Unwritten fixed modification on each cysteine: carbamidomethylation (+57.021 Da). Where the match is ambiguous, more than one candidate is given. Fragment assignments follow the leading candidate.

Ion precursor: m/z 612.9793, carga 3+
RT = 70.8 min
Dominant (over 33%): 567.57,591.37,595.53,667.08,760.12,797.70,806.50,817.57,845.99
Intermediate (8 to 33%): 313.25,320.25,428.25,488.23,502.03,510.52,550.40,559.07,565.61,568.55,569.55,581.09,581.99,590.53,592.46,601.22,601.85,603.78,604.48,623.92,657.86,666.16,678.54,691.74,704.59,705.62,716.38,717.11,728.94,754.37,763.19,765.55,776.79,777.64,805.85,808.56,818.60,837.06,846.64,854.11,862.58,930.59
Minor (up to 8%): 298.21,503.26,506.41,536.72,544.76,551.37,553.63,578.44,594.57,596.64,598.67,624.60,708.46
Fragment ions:
  313.25 y2 +QR[+10.0083]
  428.25 y3 +D
  591.37 y4 +Y
  704.59 y5 +I
  805.85 y13 2+
  862.58 y14 2+ +L
  510.52 b9 2+
  567.57 b10 2+ +N
  623.92 b11 2+ +I
  763.19 b13 2+ +YD
  578.44 y9-H2O 2+
  592.46 y4 isotope
Sequence: ILDGHQLNQNIYDQR[+10.0083] (confidence 0.99)
Formula: C72[13C]6H123N21[15N]4O26; Intensity explained: 24%; Organism: Staphylococcus aureus

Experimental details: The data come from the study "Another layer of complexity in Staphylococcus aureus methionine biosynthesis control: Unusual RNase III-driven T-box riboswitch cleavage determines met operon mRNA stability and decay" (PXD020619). The sample was prepared from Staphylococcus aureus subsp. aureus str. Newman. Peptides were generated by digestion with trypsin. Peptide fragmentation: CID. Fragment m/z values are accurate only to about 0.5.